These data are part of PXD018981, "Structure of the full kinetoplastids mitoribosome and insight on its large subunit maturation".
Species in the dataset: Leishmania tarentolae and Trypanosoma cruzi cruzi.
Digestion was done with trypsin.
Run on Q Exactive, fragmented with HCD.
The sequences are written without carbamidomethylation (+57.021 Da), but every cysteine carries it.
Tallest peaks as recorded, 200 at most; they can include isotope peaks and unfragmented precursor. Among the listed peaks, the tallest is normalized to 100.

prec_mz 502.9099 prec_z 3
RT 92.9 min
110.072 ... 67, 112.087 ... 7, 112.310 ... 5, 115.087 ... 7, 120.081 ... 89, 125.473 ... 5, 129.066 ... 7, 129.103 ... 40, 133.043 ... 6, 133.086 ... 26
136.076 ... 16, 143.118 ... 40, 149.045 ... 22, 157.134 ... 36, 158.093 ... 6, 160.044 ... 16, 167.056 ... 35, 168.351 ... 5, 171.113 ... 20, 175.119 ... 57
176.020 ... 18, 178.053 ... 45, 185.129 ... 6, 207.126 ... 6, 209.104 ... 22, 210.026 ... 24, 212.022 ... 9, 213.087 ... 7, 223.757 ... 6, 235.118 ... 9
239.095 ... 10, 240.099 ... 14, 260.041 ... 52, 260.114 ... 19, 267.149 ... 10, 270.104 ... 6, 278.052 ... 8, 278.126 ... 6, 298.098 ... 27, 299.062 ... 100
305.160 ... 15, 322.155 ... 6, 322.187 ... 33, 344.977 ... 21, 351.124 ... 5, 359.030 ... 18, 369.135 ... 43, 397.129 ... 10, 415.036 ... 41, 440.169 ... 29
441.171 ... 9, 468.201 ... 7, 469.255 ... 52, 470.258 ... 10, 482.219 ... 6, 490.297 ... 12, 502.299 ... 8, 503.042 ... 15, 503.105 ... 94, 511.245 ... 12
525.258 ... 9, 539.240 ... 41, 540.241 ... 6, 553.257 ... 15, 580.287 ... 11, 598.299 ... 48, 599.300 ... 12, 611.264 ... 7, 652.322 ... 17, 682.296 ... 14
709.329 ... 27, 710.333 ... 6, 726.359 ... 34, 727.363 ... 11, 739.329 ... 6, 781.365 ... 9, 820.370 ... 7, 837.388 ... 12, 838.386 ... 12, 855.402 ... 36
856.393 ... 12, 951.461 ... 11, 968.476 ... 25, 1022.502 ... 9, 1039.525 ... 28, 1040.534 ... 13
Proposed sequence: VACHAIEQEFFR
Confidence: secure
Intensity explained: 54%
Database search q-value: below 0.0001
Taxon: Leishmania tarentolae
Order not shown by the fragments: V1-A2, C3-H4
Peak identities:
175.119 y1
322.187 y2
469.255 y3
598.299 y4
726.359 y5
855.402 y6
968.476 y7
1039.525 y8
171.113 b2
468.201 b4
539.240 b5
652.322 b6
781.365 b7
158.093 y1-NH3
305.160 y2-NH3
580.287 y4-H2O
709.329 y5-NH3
837.388 y6-H2O
951.461 y7-NH3
1022.502 y8-NH3
143.118 a2
511.245 a5
157.134 internal AI-CO
185.129 internal AI
209.104 internal HA
270.104 internal CH-CO
298.098 internal CH
369.135 internal ACH
440.169 internal ACHA
482.219 internal CHAI
110.072 H immonium
112.087 R-NH3 immonium
120.081 F immonium
133.043 C(cam) immonium
441.171 internal ACHA iso1
470.258 y3 iso1
540.241 b5 iso1
599.300 y4 iso1
710.333 y5-NH3 iso1
727.363 y5 iso1
838.386 y6-H2O iso1
1040.534 y8 iso1